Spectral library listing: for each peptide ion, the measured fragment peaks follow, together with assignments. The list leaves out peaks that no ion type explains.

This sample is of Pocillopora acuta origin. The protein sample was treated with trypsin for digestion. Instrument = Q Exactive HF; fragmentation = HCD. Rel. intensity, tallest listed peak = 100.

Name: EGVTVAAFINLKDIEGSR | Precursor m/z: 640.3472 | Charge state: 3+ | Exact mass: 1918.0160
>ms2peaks
143.118	14 (internal VA-CO)
159.076	7 (a(2))
169.061	16 (b(2)-H2O)
171.113	14 (internal VA)
173.128	33 (internal VT-CO)
175.119	21 (y(1))
183.113	14 (internal VT-H2O)
187.071	42 (b(2))
191.117	6 (internal AF-CO)
200.139	11 (internal IN-CO)
201.123	33 (internal VT)
219.112	8 (internal AF)
228.134	11 (internal IN)
229.119	8 (internal DI)
242.151	9 (internal VAA)
242.186	6 (internal LK)
258.144	9 (a(3))
268.129	12 (b(3)-H2O)
272.160	14 (internal TVA)
286.140	13 (b(3))
290.149	25 (internal AAF)
300.156	6 (internal IEG)
319.172	16 (y(3))
343.199	9 (internal TVAA)
369.176	45 (b(4)-H2O)
387.186	7 (b(4))
448.215	8 (y(4))
468.244	11 (b(5)-H2O)
516.278	16 (y(9) 2+)
561.299	24 (y(5))
564.302	6 (y(10)-NH3 2+)
572.820	20 (y(10) 2+)
646.353	34 (y(11) 2+)
676.325	37 (y(6))
681.871	41 (y(12) 2+)
717.392	100 (y(13) 2+)
766.926	29 (y(14) 2+)
804.421	47 (y(7))
808.441	8 (y(15)-H2O 2+)
817.455	31 (y(15) 2+)
917.502	26 (y(8))
1014.518	20 (y(9)-NH3)
1031.552	70 (y(9))
1127.601	7 (y(10)-NH3)
1144.631	27 (y(10))
1291.697	14 (y(11))
1433.765	8 (y(13))
Probability: 0.99

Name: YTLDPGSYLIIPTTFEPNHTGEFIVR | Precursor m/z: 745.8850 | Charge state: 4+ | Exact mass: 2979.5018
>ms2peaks
215.139	8 (internal TL)
221.128	6 (internal TF-CO)
229.119	7 (internal LD)
237.124	7 (a(2))
249.124	9 (internal TF)
265.119	8 (b(2))
282.146	12 (internal PTT-H2O)
300.157	7 (internal PTT)
405.177	6 (internal PGSY)
518.259	13 (internal PGSYL)
534.340	6 (y(4))
576.269	20 (internal PTTFE)
576.802	7 (y(10)-NH3 2+)
582.290	14 (y(15) 3+)
585.308	23 (y(10) 2+)
631.346	19 (internal PGSYLI)
640.825	7 (y(11)-H2O 2+)
716.338	7 (b(7)-H2O)
720.410	10 (y(6))
723.365	10 (y(12) 2+)
734.328	13 (b(7))
764.881	8 (y(13)-H2O 2+)
765.375	11 (y(13)-NH3 2+)
773.886	20 (y(13) 2+)
803.436	6 (y(7)-H2O)
815.414	8 (y(14)-H2O 2+)
815.898	6 (y(14)-NH3 2+)
816.406	7 (y(14)-NH3 2+ 13C)
821.458	19 (y(7))
824.410	27 (y(14) 2+)
863.931	13 (y(15)-H2O 2+)
864.429	22 (y(15)-NH3 2+)
872.938	100 (y(15) 2+)
879.383	9 (b(8)-H2O)
897.396	36 (b(8))
920.473	7 (y(16)-H2O 2+)
929.481	17 (y(16) 2+)
958.508	14 (y(8))
992.477	16 (b(9)-H2O)
1010.482	50 (b(9))
1072.550	7 (y(9))
1105.567	11 (b(10)-H2O)
1123.570	27 (b(10))
1152.582	8 (y(10)-NH3)
1169.606	80 (y(10))
1298.643	16 (y(11))
1445.711	8 (y(12))
Probability: 0.99

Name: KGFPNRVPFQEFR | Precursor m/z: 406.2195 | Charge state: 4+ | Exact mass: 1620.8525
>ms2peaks
112.087	5 (imm(R-NH3))
120.081	100 (imm(F))
158.092	11 (y(1)-NH3)
169.098	5 (b(2)-NH3)
175.119	45 (y(1))
281.142	4 (y(4)-H2O 2+)
305.159	5 (y(2)-NH3)
322.187	44 (y(2))
333.191	6 (b(3))
342.180	10 (b(6)-NH3 2+)
350.698	42 (b(6) 2+)
391.718	14 (b(7)-NH3 2+)
400.232	69 (b(7) 2+)
433.220	7 (y(3)-H2O)
448.758	19 (b(8) 2+)
451.228	41 (y(3))
467.270	4 (internal PNRV)
522.291	12 (b(9) 2+)
562.261	55 (y(4)-NH3)
579.287	17 (y(4))
799.451	5 (b(7))
Probability: 0.99

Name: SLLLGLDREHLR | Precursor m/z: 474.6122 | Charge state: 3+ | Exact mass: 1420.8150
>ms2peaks
102.055	5 (imm(E))
110.072	9 (imm(H))
112.087	2 (imm(R-NH3))
143.118	5 (internal LG-CO)
157.109	1 (y(1)-H2O)
158.092	2 (y(1)-NH3)
171.112	3 (internal LG)
173.128	78 (a(2))
175.119	20 (y(1))
183.112	1 (b(2)-H2O)
199.180	13 (internal LL-CO)
201.123	32 (b(2))
227.176	5 (internal LL)
229.118	1 (internal LD)
251.151	1 (internal HL)
284.196	2 (internal LLG)
288.203	2 (y(2))
314.207	8 (b(3))
355.705	12 (y(5) 2+)
413.221	2 (y(6) 2+)
425.265	4 (y(3))
469.761	2 (y(7) 2+)
489.760	5 (y(8)-NH3 2+)
498.272	48 (y(8) 2+)
545.811	2 (y(9)-H2O 2+)
546.298	7 (y(9)-NH3 2+)
554.302	2 (y(4))
554.814	64 (y(9) 2+)
602.354	2 (y(10)-H2O 2+)
602.844	6 (y(10)-NH3 2+)
611.356	100 (y(10) 2+)
667.893	2 (y(11) 2+)
668.400	3 (y(11) 2+ 13C)
808.401	2 (y(6)-NH3)
978.519	5 (y(8)-NH3)
Probability: 0.99